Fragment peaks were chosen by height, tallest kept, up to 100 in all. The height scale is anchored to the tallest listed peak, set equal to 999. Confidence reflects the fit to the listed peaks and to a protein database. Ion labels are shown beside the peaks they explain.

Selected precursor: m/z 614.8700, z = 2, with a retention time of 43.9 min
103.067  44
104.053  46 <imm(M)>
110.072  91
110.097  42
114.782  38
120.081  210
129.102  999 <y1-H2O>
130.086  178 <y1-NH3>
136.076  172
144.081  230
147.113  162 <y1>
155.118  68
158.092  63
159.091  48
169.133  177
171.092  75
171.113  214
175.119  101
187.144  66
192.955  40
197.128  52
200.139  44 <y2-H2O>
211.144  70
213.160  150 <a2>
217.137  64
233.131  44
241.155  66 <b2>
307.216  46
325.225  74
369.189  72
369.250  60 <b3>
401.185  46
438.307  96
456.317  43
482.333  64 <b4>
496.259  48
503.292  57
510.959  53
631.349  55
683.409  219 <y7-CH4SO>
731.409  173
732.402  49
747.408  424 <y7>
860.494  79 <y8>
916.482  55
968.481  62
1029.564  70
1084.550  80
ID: [+26.0157]-TLKIPAM[+15.9949]TIAK
P(correct): 0.40
Could also be: none of these (prob. 0.60)
Observed mass: 1227.725 Da

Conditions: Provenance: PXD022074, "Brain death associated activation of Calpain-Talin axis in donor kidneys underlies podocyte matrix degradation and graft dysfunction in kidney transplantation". The sample was sourced from Homo sapiens. Conditions of this sample: run type: fraction series; material: kidney cortex biopsy, pooled; fraction: gel slice 12. Digestion: trypsin. The mass spectrometer used for acquisition was Q Exactive HF.